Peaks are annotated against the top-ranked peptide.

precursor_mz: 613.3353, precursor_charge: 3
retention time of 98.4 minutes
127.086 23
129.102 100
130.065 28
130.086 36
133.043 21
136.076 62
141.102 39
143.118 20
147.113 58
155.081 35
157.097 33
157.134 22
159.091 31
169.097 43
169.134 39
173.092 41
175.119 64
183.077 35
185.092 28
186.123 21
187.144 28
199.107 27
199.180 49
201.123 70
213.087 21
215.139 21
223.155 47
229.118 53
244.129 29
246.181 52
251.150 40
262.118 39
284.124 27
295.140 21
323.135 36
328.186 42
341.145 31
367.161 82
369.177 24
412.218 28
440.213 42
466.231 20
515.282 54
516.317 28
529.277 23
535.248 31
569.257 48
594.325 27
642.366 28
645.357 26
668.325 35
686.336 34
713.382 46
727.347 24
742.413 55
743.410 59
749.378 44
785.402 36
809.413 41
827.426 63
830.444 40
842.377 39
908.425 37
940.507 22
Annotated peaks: y1 147.113, y2 246.181, y5 515.282, y7 713.382, y8 827.426, y9 940.507, b7 686.336, b8 785.402, y1-H2O 129.102, y1-NH3 130.086, y6-H2O 594.325, y8-H2O 809.413, b2-H2O 183.077, b3-H2O 284.124, b4-H2O 341.145, b5-H2O 440.213, b6-H2O 569.257, b7-H2O 668.325, a2 173.092, internal-VEV 328.186, internal-PPGD 367.161, internal-PGDV 369.177, internal-PPGDV 466.231
Best candidate: EATGVEVVLINTPPGDVK (confidence 90%)
Modified residues: none
Error: +0.4 ppm
Matched intensity: 41%
Bond coverage: 8 of 17
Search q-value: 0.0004
Protein: Putative hydroxypyruvate isomerase (hyi, A0A8P4GHF6)
Residues: 53-70
Organism: Dicentrarchus labrax
Observed mass: 1836.984 Da
Order not fixed by the main ion series: E1-V7, T12-P13, P14-D16

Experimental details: Biological source: Dicentrarchus labrax. The sample: material: liver; time: 85 days of feeding. Proteins were subjected to digestion with trypsin. Data were collected on Q Exactive.